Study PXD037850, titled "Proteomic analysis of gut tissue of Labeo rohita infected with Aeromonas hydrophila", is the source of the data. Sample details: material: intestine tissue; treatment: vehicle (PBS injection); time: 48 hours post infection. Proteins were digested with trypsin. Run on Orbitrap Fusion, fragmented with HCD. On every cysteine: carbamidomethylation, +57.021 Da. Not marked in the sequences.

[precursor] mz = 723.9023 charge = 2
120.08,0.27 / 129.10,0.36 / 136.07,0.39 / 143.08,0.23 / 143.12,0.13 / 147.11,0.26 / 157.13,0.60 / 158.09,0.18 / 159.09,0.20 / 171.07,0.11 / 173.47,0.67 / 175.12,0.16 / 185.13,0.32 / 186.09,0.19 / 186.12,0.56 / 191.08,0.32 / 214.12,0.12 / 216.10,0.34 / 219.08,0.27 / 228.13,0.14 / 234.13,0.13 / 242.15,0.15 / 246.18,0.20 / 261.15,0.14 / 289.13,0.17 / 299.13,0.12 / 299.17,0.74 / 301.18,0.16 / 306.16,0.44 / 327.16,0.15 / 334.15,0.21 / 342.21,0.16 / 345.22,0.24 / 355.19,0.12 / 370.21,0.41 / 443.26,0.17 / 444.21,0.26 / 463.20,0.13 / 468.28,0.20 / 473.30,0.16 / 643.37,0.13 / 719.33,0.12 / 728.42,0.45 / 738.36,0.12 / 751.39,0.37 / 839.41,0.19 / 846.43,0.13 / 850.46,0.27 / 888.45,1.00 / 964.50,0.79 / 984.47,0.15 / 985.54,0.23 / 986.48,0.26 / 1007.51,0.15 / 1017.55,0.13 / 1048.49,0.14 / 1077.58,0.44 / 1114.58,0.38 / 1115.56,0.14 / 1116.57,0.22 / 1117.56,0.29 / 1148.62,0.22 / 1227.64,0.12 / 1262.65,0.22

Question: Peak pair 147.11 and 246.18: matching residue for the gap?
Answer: They sit 99.07 apart, and that matches valine (V) (residue mass 99.07).

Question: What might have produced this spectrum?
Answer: ALNALNVYDNIVK
Probability: 0.99

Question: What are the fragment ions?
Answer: y1 +K = 147.11 | y2 +V = 246.18 | y4 +NI = 473.30 | y6 +YD = 751.39 | y7 +V = 850.46 | y8 +N = 964.50 | y9 +L = 1077.58 | y10 +A = 1148.62 | y11 +N = 1262.65 | b2 +AL = 185.13 | b3 +N = 299.17 | b4 +A = 370.21 | y1-H2O = 129.10 | a2 = 157.13 | a4 = 342.21 | immonium Y = 136.07
Further peaks fit a co-eluting peptide: SGAIDLPMVTDGIR (2+, m/z 722.88): y1 = 175.12 | b3 = 216.10 | y3 = 345.22 | b5 = 444.21 | y8 = 888.45 | y10 = 1116.57